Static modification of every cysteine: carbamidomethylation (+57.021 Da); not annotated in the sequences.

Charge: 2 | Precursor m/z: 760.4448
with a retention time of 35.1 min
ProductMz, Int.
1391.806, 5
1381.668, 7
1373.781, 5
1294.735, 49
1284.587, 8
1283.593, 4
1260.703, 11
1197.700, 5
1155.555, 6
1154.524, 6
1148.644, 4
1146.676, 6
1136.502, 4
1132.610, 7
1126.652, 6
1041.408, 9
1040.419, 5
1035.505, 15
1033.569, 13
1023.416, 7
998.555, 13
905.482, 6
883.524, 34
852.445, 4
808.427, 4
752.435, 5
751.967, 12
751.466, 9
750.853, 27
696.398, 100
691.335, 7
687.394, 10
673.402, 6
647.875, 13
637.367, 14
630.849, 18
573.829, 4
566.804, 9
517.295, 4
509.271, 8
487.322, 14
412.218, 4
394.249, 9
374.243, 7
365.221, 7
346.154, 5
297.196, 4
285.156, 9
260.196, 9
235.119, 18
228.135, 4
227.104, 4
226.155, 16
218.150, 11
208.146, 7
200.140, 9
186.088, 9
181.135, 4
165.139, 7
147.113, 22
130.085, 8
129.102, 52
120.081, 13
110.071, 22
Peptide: KPPAKDPLADLNIK (confident, 99%)
PTMs: none
Formula: C69H118N18O20
Explained intensity: 62%
Cleavages seen: 10 of 13
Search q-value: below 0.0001
Observed mass: 1518.875 Da
Order not shown by the fragments: P7-D10
What each peak is: y1 +K (147.113) | y2 +I (260.196) | y3 +N (374.243) | y4 +L (487.322) | y8 (883.524) | y9 +D (998.555) | y10 +K (1126.652) | y11 +A (1197.700) | y12 +P (1294.735) | y12++ (647.875) | y13 +P (1391.806) | y13++ (696.398) | b2 +KP (226.155) | b4 +PA (394.249) | b6 +KD (637.367) | b10 (1033.569) | b10++ (517.295) | b11++ +L (573.829) | b12 +N (1260.703) | b12++ (630.849) | b13 +I (1373.781) | b13++ (687.394) | y1-H2O (129.102) | y1-NH3 (130.085) | b2-H2O (208.146) | internal AK (200.140) | internal LN (228.135) | internal PAKD (412.218) | internal PPAKD (509.271)

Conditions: Organisms in this study: Homo sapiens and Mus musculus. Sample details: strain: C57BL/6; material: cerebellum; genotype: Sacs knockout; extract: whole tissue lysate (8 M urea); method: Orbitrap Exploris 480. The sample was digested using trypsin. Tandem mass spectra were obtained by HCD.